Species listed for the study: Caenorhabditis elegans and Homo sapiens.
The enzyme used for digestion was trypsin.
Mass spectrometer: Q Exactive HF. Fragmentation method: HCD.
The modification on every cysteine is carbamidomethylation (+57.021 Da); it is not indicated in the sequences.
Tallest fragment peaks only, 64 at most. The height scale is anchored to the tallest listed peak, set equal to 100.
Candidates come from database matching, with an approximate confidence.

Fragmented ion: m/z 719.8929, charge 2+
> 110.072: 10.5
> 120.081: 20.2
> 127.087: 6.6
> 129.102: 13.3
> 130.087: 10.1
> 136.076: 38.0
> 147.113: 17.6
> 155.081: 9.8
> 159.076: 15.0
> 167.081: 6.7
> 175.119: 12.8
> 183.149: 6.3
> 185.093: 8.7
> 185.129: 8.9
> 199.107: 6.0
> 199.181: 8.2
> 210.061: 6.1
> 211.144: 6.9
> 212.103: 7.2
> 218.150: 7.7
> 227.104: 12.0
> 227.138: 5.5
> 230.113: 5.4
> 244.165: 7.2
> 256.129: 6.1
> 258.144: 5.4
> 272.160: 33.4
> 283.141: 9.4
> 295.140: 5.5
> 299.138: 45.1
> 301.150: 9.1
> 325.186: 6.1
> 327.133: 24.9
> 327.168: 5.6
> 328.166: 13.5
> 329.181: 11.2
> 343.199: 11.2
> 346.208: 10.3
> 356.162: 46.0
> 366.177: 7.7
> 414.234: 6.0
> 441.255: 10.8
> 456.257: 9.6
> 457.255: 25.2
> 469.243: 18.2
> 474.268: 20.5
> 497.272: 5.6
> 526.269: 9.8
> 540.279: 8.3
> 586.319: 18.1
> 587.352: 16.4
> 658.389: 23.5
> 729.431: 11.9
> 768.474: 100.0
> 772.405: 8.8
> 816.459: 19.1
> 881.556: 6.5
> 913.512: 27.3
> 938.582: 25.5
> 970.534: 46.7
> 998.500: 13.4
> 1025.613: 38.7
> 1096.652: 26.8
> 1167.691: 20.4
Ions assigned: 147.113 -> y1 +K | 218.150 -> y2 +A | 346.208 -> y3 +Q | 474.268 -> y4 +Q | 587.352 -> y5 +I | 658.389 -> y6 +A | 729.431 -> y7 +A | 816.459 -> y8 +S | 913.512 -> y9 +P | 457.255 -> y9^2 | 970.534 -> y10 +G | 356.162 -> b3 +(-17.03)-QML | 469.243 -> b4 +L | 526.269 -> b5 +G | 129.102 -> y1-H2O | 130.087 -> y1-NH3 | 329.181 -> y3-NH3 | 456.257 -> y4-H2O | 328.166 -> a3 | 441.255 -> a4 | 212.103 -> int(SAA-H2O) | 230.113 -> int(SAA) | 256.129 -> int(PSA) | 327.168 -> int(PSAA) | 343.199 -> int(SAAI)
Call: (-17.03)-QMLLGPSAAIQQAK (firm)
Theoretical neutral mass: 1437.7650 Da
Explained intensity: 39%
Backbone bonds with an ion: 11 of 13
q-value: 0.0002
Protein's organism: Caenorhabditis elegans
Measured neutral mass: 1437.771 Da
Order not fixed by the main ion series: Q1-L3